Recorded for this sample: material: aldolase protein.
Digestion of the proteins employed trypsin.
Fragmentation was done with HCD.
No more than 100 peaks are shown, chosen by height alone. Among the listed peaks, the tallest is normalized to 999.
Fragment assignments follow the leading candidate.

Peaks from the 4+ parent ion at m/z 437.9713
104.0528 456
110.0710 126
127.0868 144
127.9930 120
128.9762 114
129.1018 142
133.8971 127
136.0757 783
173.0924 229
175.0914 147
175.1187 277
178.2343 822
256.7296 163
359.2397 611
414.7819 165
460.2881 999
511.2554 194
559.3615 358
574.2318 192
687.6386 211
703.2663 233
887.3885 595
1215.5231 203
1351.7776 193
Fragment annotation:
- y1 +R, 175.12
- y3 +AL, 359.24
- y4 +T, 460.29
- y5 +V, 559.36
- b4, 574.23
- b5 +E, 703.27
- b7 +IA, 887.39
- AT internal, 173.09
- imm M, 104.05
- imm H, 110.07
- imm Y, 136.08
Assignment: (+57.02)-YSHEEIAMATVTALR
Confidence: 30%
Other contenders: YSH(+57.02)EEIAMATVTALR - 25%; YSHE(+57.02)EIAMATVTALR - 10%
Localization is not certain.
Neutral mass: 1747.856 Da